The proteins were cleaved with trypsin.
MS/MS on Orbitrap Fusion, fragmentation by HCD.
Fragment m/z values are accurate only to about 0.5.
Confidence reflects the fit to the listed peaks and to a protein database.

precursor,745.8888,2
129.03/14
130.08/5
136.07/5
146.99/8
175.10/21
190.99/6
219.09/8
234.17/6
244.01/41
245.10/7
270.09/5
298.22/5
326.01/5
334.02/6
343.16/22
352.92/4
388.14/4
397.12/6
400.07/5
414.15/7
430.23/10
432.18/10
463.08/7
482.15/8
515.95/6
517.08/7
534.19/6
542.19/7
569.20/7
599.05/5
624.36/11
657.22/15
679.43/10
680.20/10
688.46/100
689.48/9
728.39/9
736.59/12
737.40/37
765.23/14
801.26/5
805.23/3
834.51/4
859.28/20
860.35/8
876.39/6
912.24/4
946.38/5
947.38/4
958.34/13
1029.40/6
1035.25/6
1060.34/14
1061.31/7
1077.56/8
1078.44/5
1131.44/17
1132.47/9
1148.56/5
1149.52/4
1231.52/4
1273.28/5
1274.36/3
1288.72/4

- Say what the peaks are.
  y1 +R = 175.10, y3 +RV = 430.23, y7 = 876.39, y9 +NS = 1077.56, y10 +A = 1148.56, y11++ +V = 624.36, y12++ +Q = 688.46, b2 +DQ = 244.01, b3 +V = 343.16, b4 +A = 414.15, y4-NH3 = 542.19, y8-NH3 = 946.38, y10-NH3 = 1131.44, y12-H2O++ = 679.43, b3-NH3 = 326.01, b4-NH3 = 397.12, a12 = 1288.72, y8-NH3 iso1 = 947.38, y9 iso1 = 1078.44, y10-NH3 iso1 = 1132.47, y10 iso1 = 1149.52

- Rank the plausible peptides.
  DQVANSAFVERVR
How sure: almost certain

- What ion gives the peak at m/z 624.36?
  m/z 624.36: y11++, the last 11 residues (VANSAFVERVR), charge 2+.

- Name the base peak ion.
  You are looking at y12++ at m/z 688.46, which corresponds to the last 12 residues (QVANSAFVERVR), charge 2+.